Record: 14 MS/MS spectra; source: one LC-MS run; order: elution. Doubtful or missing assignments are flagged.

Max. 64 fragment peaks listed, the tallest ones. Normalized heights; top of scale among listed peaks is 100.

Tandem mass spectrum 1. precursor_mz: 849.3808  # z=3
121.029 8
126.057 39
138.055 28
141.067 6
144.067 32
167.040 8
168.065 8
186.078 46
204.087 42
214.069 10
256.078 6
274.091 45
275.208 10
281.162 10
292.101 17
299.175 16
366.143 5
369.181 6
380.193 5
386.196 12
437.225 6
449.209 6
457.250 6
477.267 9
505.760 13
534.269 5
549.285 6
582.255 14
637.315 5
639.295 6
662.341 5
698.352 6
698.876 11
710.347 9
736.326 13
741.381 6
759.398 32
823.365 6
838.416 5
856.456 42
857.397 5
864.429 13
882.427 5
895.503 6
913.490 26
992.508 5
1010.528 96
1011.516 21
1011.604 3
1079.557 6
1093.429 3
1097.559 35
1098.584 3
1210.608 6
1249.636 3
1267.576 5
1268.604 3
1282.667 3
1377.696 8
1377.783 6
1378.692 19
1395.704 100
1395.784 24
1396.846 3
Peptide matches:
  NALSPGPPGQSDKK with O-linked sugar of composition HexNAc2Hex1NeuAc2 (+1150.402 Da) (unlocalised), probable
Precursor neutral mass: 2545.121 Da
Identified fragments:
m/z 138.055: oxonium HexNAc fragment
m/z 144.067: oxonium HexNAc fragment
m/z 168.065: oxonium HexNAc-2H2O
m/z 186.078: oxonium HexNAc-H2O
m/z 204.087: oxonium HexNAc
m/z 274.091: oxonium NeuAc-H2O
m/z 275.208: y2
m/z 281.162: b3-H2O
m/z 292.101: oxonium NeuAc
m/z 299.175: b3
m/z 366.143: oxonium HexHexNAc
m/z 369.181: b4-NH3
m/z 380.193: int. PPGQ
m/z 386.196: b4
m/z 457.250: y9²⁺
m/z 477.267: y4
m/z 505.760: y10²⁺
m/z 534.269: int. PGPPGQ
m/z 549.285: y11²⁺
m/z 582.255: int. PPGQSD
m/z 662.341: y6
m/z 698.352: Y0²⁺
m/z 741.381: y7-H2O
m/z 759.398: y7
m/z 856.456: y8
m/z 913.490: y9
m/z 992.508: y10-H2O
m/z 1010.528: y10
m/z 1079.557: y11-H2O
m/z 1097.559: y11
m/z 1249.636: b13
m/z 1395.704: Y0

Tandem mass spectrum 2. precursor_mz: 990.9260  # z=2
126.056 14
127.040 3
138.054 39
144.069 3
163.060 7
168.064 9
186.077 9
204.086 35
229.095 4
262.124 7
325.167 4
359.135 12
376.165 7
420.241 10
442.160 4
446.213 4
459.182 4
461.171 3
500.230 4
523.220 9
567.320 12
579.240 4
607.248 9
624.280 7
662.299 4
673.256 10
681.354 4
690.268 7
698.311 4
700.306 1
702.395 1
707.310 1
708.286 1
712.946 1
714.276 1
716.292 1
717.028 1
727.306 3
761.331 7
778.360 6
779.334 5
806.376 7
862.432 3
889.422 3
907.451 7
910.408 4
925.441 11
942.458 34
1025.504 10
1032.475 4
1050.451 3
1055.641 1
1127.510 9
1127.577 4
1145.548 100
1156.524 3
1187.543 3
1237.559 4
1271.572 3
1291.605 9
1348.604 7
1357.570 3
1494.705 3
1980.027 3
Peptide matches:
  FNN(HexNAc2Hex3Fuc1)FTTAK, probable
Molecular formula: C83H129N13O42
Precursor error: +0.8 ppm
Explained intensity: 64%
Precursor neutral mass: 1979.837 Da
Identified fragments:
m/z 138.054: oxonium HexNAc fragment
m/z 168.064: oxonium HexNAc-2H2O
m/z 186.077: oxonium HexNAc-H2O
m/z 204.086: oxonium HexNAc
m/z 229.095: int. NN
m/z 262.124: b2
m/z 359.135: b3-NH3
m/z 376.165: b3
m/z 420.241: y4
m/z 523.220: b4
m/z 567.320: y5
m/z 607.248: b5-NH3
m/z 624.280: b5
m/z 681.354: y6
m/z 707.310: b6-H2O
m/z 708.286: b6-NH3
m/z 778.360: b7-H2O
m/z 779.334: b7-NH3
m/z 942.458: Y0
m/z 1145.548: Y1
m/z 1291.605: Y1+Fuc
m/z 1348.604: Y2
m/z 1494.705: Y2+Fuc

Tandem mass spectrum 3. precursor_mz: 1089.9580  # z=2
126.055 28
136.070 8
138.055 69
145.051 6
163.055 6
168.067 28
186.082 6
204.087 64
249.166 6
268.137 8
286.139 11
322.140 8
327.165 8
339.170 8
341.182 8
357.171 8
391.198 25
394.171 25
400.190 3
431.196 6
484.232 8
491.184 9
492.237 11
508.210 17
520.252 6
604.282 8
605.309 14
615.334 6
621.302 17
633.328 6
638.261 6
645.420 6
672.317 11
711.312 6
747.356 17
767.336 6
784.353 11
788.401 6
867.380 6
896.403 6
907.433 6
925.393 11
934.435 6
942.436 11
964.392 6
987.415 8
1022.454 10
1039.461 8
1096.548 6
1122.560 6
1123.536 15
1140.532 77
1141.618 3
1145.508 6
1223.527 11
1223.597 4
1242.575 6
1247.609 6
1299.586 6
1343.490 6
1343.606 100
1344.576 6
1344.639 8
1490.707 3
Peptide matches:
  TPSAYLNC(cam)SK with an N-glycan of about 1038 Da, composition not settled, probable
Precursor neutral mass: 2177.901 Da
Identified fragments:
m/z 138.055: oxonium HexNAc fragment
m/z 168.067: oxonium HexNAc-2H2O
m/z 204.087: oxonium HexNAc
m/z 286.139: b3
m/z 322.140: int. SAY
m/z 339.170: b4-H2O
m/z 357.171: b4
m/z 391.198: int. YLN
m/z 394.171: y3
m/z 491.184: y4-NH3
m/z 508.210: y4
m/z 520.252: y9²⁺
m/z 604.282: y5-NH3
m/z 621.302: y5
m/z 633.328: b6
m/z 672.317: Y1²⁺
m/z 747.356: b7
m/z 767.336: y6-NH3
m/z 784.353: y6
m/z 925.393: y8-NH3
m/z 942.436: y8
m/z 1022.454: y9-NH3
m/z 1140.532: Y0
m/z 1343.606: Y1

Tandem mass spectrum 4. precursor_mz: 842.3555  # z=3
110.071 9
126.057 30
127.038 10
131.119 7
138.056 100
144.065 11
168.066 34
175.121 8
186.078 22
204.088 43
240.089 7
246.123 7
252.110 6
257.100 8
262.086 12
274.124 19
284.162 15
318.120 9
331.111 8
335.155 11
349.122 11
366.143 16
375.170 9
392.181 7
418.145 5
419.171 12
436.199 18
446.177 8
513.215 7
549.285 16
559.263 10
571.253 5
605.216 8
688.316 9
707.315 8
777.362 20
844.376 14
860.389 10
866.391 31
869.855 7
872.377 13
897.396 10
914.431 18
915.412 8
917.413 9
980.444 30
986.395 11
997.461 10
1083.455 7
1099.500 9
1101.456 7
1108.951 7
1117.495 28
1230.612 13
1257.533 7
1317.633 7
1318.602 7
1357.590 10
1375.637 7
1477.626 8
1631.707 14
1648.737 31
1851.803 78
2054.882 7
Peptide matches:
  LC(cam)TC(cam)SLHNNITC(cam)R plus an N-glycan near 876 Da; its composition is open, probable
Precursor neutral mass: 2524.045 Da
Identified fragments:
m/z 110.071: imm(H)
m/z 138.056: oxonium HexNAc fragment
m/z 144.065: oxonium HexNAc fragment
m/z 168.066: oxonium HexNAc-2H2O
m/z 175.121: y1
m/z 186.078: oxonium HexNAc-H2O
m/z 204.088: oxonium HexNAc
m/z 246.123: a2
m/z 252.110: int. HN
m/z 262.086: int. C(cam)T
m/z 274.124: b2
m/z 318.120: y2-NH3
m/z 331.111: int. TC(cam)S-H2O
m/z 335.155: y2
m/z 349.122: int. TC(cam)S
m/z 366.143: oxonium HexHexNAc
m/z 375.170: b3
m/z 419.171: y3-NH3
m/z 436.199: y3
m/z 549.285: y4
m/z 688.316: y11²⁺
m/z 777.362: y6
m/z 872.377: b7
m/z 897.396: y7-NH3
m/z 914.431: y7
m/z 1083.455: b9-NH3
m/z 1257.533: y10-NH3
m/z 1375.637: y11
m/z 1648.737: Y0
m/z 1851.803: Y1
m/z 2054.882: Y2

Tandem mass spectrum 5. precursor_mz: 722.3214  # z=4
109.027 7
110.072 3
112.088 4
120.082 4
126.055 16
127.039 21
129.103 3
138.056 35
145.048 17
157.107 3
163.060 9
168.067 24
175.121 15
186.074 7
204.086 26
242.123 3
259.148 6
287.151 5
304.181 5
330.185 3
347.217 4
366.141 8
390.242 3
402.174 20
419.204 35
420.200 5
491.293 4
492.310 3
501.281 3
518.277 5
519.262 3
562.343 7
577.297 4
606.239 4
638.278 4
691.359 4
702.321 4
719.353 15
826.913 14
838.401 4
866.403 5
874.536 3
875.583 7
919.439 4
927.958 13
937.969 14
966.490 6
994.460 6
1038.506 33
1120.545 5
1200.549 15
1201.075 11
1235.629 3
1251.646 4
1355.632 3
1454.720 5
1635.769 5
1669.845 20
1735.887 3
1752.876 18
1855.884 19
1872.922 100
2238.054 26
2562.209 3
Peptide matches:
  RFDVSNFQN(HexNAc2Hex5)ATSKR, probable
Molecular formula: C117H188N26O58
Precursor error: +0.1 ppm
Explained intensity: 61%
Precursor neutral mass: 2885.256 Da
Identified fragments:
m/z 112.088: imm(R-NH3)
m/z 120.082: imm(F)
m/z 138.056: oxonium HexNAc fragment
m/z 168.067: oxonium HexNAc-2H2O
m/z 175.121: y1
m/z 186.074: oxonium HexNAc-H2O
m/z 204.086: oxonium HexNAc
m/z 287.151: b2-NH3
m/z 304.181: b2
m/z 366.141: oxonium HexHexNAc
m/z 390.242: y3
m/z 402.174: b3-NH3
m/z 419.204: b3
m/z 491.293: y4
m/z 518.277: b4
m/z 702.321: b6-NH3
m/z 719.353: b6
m/z 866.403: b7
m/z 994.460: b8
m/z 1038.506: Y2²⁺
m/z 1200.549: Y4²⁺
m/z 1251.646: y11
m/z 1669.845: Y0
m/z 1872.922: Y1
m/z 2238.054: Y3

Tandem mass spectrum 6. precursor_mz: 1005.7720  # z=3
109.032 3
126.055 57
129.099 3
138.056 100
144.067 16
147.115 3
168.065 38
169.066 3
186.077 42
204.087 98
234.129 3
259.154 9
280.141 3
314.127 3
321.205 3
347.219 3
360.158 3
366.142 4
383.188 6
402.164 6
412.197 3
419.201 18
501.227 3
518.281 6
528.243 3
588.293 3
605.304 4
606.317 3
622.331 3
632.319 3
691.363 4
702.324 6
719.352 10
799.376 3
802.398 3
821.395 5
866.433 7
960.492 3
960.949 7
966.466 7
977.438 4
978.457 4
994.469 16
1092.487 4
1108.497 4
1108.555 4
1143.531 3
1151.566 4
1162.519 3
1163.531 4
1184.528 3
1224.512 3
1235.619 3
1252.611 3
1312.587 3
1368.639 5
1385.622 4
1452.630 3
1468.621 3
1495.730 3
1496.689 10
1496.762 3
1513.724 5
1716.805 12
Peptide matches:
  RFDVSNFQN(HexNAc5Hex3)ATSK, probable
Molecular formula: C123H195N25O62
Precursor error: +2.2 ppm
Explained intensity: 63%
Precursor neutral mass: 3014.294 Da
Identified fragments:
m/z 138.056: oxonium HexNAc fragment
m/z 144.067: oxonium HexNAc fragment
m/z 147.115: y1
m/z 168.065: oxonium HexNAc-2H2O
m/z 186.077: oxonium HexNAc-H2O
m/z 204.087: oxonium HexNAc
m/z 366.142: oxonium HexHexNAc
m/z 419.201: b3
m/z 518.281: b4
m/z 605.304: b5
m/z 702.324: b6-NH3
m/z 719.352: b6
m/z 977.438: b8-NH3
m/z 978.457: y9-H2O
m/z 994.469: b8
m/z 1108.497: b9
m/z 1162.519: b10-NH3
m/z 1513.724: Y0
m/z 1716.805: Y1

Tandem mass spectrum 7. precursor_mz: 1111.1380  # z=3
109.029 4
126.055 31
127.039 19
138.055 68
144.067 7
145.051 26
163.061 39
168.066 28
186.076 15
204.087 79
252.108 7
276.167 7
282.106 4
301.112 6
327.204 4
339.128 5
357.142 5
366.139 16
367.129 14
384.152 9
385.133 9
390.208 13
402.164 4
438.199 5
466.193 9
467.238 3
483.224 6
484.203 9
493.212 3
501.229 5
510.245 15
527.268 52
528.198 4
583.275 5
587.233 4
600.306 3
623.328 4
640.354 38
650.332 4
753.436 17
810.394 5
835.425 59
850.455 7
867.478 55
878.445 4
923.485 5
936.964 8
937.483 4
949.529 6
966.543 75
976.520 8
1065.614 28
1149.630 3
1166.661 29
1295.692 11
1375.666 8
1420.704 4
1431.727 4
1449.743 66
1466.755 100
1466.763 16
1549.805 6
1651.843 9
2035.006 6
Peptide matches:
  GN(HexNAc2Hex9)ETVVNLIHNTR, probable
Molecular formula: C131H219N23O76
Precursor error: -1.7 ppm
Explained intensity: 65%
Precursor neutral mass: 3330.392 Da
Identified fragments:
m/z 138.055: oxonium HexNAc fragment
m/z 144.067: oxonium HexNAc fragment
m/z 168.066: oxonium HexNAc-2H2O
m/z 186.076: oxonium HexNAc-H2O
m/z 204.087: oxonium HexNAc
m/z 252.108: int. HN
m/z 276.167: y2
m/z 301.112: b3
m/z 327.204: int. VNL
m/z 366.139: oxonium HexHexNAc
m/z 384.152: b4-H2O
m/z 385.133: b4-NH3
m/z 390.208: y3
m/z 402.164: b4
m/z 483.224: b5-H2O
m/z 484.203: b5-NH3
m/z 501.229: b5
m/z 510.245: y4-NH3
m/z 527.268: y4
m/z 528.198: oxonium Hex2HexNAc
m/z 583.275: b6-NH3
m/z 623.328: y5-NH3
m/z 640.354: y5
m/z 753.436: y6
m/z 810.394: b8-NH3
m/z 835.425: Y1²⁺
m/z 850.455: y7-NH3
m/z 867.478: y7
m/z 923.485: b9-NH3
m/z 936.964: Y2²⁺
m/z 949.529: y8-NH3
m/z 966.543: y8
m/z 1065.614: y9
m/z 1149.630: y10-NH3
m/z 1166.661: y10
m/z 1295.692: y11
m/z 1466.763: Y0

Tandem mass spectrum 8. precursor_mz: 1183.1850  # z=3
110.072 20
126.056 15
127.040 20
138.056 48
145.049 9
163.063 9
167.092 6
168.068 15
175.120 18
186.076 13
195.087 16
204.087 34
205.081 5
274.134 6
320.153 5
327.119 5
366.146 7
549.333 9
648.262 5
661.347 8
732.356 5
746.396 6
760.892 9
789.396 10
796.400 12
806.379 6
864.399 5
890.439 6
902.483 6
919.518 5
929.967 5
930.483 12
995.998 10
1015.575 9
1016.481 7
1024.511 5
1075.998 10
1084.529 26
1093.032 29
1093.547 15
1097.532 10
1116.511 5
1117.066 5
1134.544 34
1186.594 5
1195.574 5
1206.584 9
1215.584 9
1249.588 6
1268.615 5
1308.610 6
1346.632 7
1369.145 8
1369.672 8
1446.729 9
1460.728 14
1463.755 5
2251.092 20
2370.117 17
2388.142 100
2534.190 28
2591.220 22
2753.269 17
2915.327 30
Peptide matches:
  HGPN(HexNAc2Hex5Fuc1)STAGPSC(cam)SLLQEAFRR, probable
Molecular formula: C143H231N33O69S
Precursor error: +0.8 ppm
Explained intensity: 60%
Precursor neutral mass: 3546.533 Da
Identified fragments:
m/z 110.072: imm(H)
m/z 138.056: oxonium HexNAc fragment
m/z 167.092: a2
m/z 168.068: oxonium HexNAc-2H2O
m/z 175.120: y1
m/z 186.076: oxonium HexNAc-H2O
m/z 195.087: b2
m/z 204.087: oxonium HexNAc
m/z 274.134: b3-H2O
m/z 366.146: oxonium HexHexNAc
m/z 549.333: y4
m/z 661.347: y5-NH3
m/z 760.892: y13²⁺
m/z 789.396: y6-NH3
m/z 796.400: y14²⁺
m/z 890.439: y16²⁺
m/z 902.483: y7-NH3
m/z 919.518: y7
m/z 995.998: y18²⁺
m/z 1015.575: y8-NH3
m/z 1024.511: y19²⁺
m/z 1093.032: Y0²⁺
m/z 1369.145: Y2+Fuc²⁺
m/z 1446.729: y12-NH3
m/z 1463.755: y12
m/z 2388.142: Y1
m/z 2534.190: Y1+Fuc
m/z 2591.220: Y2
m/z 2753.269: Y3
m/z 2915.327: Y4

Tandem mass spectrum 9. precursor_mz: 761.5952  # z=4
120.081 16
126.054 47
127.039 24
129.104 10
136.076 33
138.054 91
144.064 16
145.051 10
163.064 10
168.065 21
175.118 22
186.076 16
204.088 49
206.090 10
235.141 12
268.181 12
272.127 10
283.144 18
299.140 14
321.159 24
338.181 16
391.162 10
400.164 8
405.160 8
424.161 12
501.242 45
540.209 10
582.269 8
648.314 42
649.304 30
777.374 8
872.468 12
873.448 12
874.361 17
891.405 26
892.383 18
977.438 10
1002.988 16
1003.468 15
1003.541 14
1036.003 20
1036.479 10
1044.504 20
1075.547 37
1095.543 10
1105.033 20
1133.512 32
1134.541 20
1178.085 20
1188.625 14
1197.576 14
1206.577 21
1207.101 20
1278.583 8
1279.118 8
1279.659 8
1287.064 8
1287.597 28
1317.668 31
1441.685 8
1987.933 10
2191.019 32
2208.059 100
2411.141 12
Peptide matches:
  RKGNITSDLENEFYYR plus an N-glycan near 1038 Da; its composition is open, probable
Precursor neutral mass: 3042.352 Da
Identified fragments:
m/z 120.081: imm(F)
m/z 136.076: imm(Y)
m/z 138.054: oxonium HexNAc fragment
m/z 144.064: oxonium HexNAc fragment
m/z 168.065: oxonium HexNAc-2H2O
m/z 175.118: y1
m/z 186.076: oxonium HexNAc-H2O
m/z 204.088: oxonium HexNAc
m/z 268.181: b2-NH3
m/z 321.159: y2-NH3
m/z 338.181: y2
m/z 391.162: int. NEF
m/z 501.242: y3
m/z 648.314: y4
m/z 872.468: b8
m/z 874.361: y6-NH3
m/z 891.405: y6
m/z 1002.988: Y0²⁺
m/z 1133.512: y8
m/z 1279.118: Y2+Fuc²⁺
m/z 2208.059: Y1
m/z 2411.141: Y2

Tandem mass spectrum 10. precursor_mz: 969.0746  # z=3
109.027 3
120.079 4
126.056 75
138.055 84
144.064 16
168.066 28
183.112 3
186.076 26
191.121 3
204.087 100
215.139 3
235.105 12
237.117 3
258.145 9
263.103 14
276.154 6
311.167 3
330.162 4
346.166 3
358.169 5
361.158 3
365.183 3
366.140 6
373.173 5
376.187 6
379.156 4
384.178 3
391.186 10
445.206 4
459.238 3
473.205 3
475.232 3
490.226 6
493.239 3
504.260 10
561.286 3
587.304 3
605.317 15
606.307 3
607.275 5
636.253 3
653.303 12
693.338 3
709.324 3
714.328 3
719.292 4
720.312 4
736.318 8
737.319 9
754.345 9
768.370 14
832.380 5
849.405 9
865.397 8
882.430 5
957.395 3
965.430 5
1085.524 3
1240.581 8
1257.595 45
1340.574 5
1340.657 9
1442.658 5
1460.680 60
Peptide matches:
  DFLNYTLDEK plus an N-glycan near 1648 Da; its composition is open, probable
Precursor neutral mass: 2904.202 Da
Identified fragments:
m/z 120.079: imm(F)
m/z 138.055: oxonium HexNAc fragment
m/z 144.064: oxonium HexNAc fragment
m/z 168.066: oxonium HexNAc-2H2O
m/z 186.076: oxonium HexNAc-H2O
m/z 204.087: oxonium HexNAc
m/z 215.139: int. TL
m/z 235.105: a2
m/z 258.145: y2-H2O
m/z 263.103: b2
m/z 276.154: y2
m/z 358.169: b3-H2O
m/z 366.140: oxonium HexHexNAc
m/z 373.173: y3-H2O
m/z 376.187: b3
m/z 391.186: y3
m/z 473.205: b4-NH3
m/z 490.226: b4
m/z 504.260: y4
m/z 587.304: y5-H2O
m/z 605.317: y5
m/z 653.303: b5
m/z 736.318: b6-H2O
m/z 737.319: b6-NH3
m/z 754.345: b6
m/z 768.370: y6
m/z 832.380: Y2²⁺
m/z 849.405: b7-H2O
m/z 865.397: y7-NH3
m/z 882.430: y7
m/z 965.430: b8-NH3
m/z 1257.595: Y0
m/z 1460.680: Y1

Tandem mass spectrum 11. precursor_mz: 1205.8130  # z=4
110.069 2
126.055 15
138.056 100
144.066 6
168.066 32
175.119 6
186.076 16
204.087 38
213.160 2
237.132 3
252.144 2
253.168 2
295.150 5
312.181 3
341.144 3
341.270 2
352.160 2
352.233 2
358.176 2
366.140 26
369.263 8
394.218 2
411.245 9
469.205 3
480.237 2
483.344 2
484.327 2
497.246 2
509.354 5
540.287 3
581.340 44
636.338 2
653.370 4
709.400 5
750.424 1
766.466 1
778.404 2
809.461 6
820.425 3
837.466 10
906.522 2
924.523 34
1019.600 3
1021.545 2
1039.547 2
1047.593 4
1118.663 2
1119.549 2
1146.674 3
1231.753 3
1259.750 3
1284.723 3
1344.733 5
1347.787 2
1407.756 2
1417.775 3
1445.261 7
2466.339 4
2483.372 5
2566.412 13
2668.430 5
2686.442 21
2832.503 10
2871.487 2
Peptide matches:
  VLRPDQQPIVLAN(HexNAc6Hex6Fuc1)DSAILEVHR, probable
Molecular formula: C199H331N39O97
Precursor error: +1.3 ppm
Explained intensity: 85%
Precursor neutral mass: 4819.223 Da
Identified fragments:
m/z 110.069: imm(H)
m/z 138.056: oxonium HexNAc fragment
m/z 144.066: oxonium HexNAc fragment
m/z 168.066: oxonium HexNAc-2H2O
m/z 175.119: y1
m/z 186.076: oxonium HexNAc-H2O
m/z 204.087: oxonium HexNAc
m/z 213.160: b2
m/z 237.132: int. VH
m/z 295.150: y2-NH3
m/z 312.181: y2
m/z 341.144: int. PDQ
m/z 341.270: a3
m/z 352.233: b3-NH3
m/z 366.140: oxonium HexHexNAc
m/z 369.263: b3
m/z 394.218: y3-NH3
m/z 411.245: y3
m/z 469.205: int. PDQQ
m/z 497.246: int. RPDQ
m/z 540.287: y4
m/z 581.340: b5
m/z 636.338: y5-NH3
m/z 653.370: y5
m/z 709.400: b6
m/z 766.466: y6
m/z 809.461: a7
m/z 820.425: b7-NH3
m/z 837.466: b7
m/z 906.522: y8-H2O
m/z 924.523: y8
m/z 1019.600: a9
m/z 1021.545: y9-H2O
m/z 1039.547: y9
m/z 1047.593: b9
m/z 1118.663: a10
m/z 1146.674: b10
m/z 1231.753: a11
m/z 1259.750: b11
m/z 1445.261: Y2²⁺
m/z 2483.372: Y0
m/z 2686.442: Y1
m/z 2832.503: Y1+Fuc

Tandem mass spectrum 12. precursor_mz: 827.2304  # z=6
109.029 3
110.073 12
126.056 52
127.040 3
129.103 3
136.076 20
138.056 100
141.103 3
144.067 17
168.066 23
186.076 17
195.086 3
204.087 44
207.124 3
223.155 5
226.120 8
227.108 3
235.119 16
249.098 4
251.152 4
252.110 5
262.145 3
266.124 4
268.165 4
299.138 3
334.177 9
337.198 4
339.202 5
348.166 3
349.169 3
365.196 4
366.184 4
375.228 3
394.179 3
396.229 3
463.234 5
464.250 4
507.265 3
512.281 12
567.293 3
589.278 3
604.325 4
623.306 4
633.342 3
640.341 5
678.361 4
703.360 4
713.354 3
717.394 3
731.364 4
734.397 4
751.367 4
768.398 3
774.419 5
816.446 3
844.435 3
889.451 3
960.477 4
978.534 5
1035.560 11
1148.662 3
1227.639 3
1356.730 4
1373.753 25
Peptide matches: none found
Precursor neutral mass: 4957.339 Da

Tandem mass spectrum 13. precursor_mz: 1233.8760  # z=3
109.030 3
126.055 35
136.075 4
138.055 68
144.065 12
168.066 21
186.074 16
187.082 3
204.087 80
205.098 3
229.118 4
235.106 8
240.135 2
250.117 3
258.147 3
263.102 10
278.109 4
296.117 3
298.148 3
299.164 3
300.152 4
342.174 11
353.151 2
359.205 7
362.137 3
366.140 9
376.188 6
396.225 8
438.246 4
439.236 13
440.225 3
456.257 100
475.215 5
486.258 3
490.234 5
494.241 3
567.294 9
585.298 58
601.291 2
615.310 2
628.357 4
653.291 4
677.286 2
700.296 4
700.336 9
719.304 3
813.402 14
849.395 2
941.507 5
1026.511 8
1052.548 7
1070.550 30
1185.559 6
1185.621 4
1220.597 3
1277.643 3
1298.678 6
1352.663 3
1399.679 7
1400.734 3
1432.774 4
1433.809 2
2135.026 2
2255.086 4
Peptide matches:
  DFLNYTLDEKLDEPPSR carrying about 1648 Da of N-glycan of unsettled composition, probable
Precursor neutral mass: 3698.606 Da
Identified fragments:
m/z 136.075: imm(Y)
m/z 138.055: oxonium HexNAc fragment
m/z 144.065: oxonium HexNAc fragment
m/z 168.066: oxonium HexNAc-2H2O
m/z 186.074: oxonium HexNAc-H2O
m/z 204.087: oxonium HexNAc
m/z 229.118: int. LD
m/z 235.106: a2
m/z 240.135: int. EK-H2O
m/z 258.147: int. EK
m/z 263.102: b2
m/z 342.174: y3-NH3
m/z 359.205: y3
m/z 366.140: oxonium HexHexNAc
m/z 376.188: b3
m/z 438.246: y4-H2O
m/z 439.236: y4-NH3
m/z 456.257: y4
m/z 486.258: int. LDEK
m/z 490.234: b4
m/z 567.294: y5-H2O
m/z 585.298: y5
m/z 653.291: b5
m/z 700.336: y6
m/z 813.402: y7
m/z 941.507: y8
m/z 1026.511: Y0²⁺
m/z 1052.548: y9-H2O
m/z 1070.550: y9
m/z 1185.559: y10
m/z 1298.678: y11
m/z 1352.663: b11
m/z 1399.679: y12
m/z 2255.086: Y1

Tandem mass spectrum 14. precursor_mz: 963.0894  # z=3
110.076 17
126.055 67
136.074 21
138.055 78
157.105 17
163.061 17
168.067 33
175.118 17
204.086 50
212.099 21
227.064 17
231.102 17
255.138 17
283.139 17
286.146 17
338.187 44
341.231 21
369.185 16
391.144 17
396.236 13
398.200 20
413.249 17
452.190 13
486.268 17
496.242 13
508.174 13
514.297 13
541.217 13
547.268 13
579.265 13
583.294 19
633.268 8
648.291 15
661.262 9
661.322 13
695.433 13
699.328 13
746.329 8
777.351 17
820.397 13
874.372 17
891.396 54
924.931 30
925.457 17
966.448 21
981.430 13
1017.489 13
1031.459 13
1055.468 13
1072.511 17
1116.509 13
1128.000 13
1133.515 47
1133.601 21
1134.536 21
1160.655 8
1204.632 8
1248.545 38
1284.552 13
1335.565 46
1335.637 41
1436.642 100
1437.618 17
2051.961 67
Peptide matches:
  KGNITSDLENEFYYR with an N-glycan of about 1038 Da, composition not settled, probable
Precursor neutral mass: 2886.246 Da
Identified fragments:
m/z 136.074: imm(Y)
m/z 138.055: oxonium HexNAc fragment
m/z 168.067: oxonium HexNAc-2H2O
m/z 175.118: y1
m/z 204.086: oxonium HexNAc
m/z 283.139: b3-NH3
m/z 338.187: y2
m/z 413.249: b4
m/z 514.297: b5
m/z 699.328: b7-NH3
m/z 777.351: y5
m/z 874.372: y6-NH3
m/z 891.396: y6
m/z 924.931: Y0²⁺
m/z 1072.511: b10
m/z 1116.509: y8-NH3
m/z 1128.000: Y2²⁺
m/z 1133.515: y8
m/z 1248.545: y9
m/z 1335.565: y10
m/z 1436.642: y11
m/z 2051.961: Y1

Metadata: Organism of origin: Oryctolagus cuniculus cuniculus. Experimental condition: strain: paternal line R; material: spermatozoa. Digestion enzyme: trypsin. Instrument | TripleTOF 5600.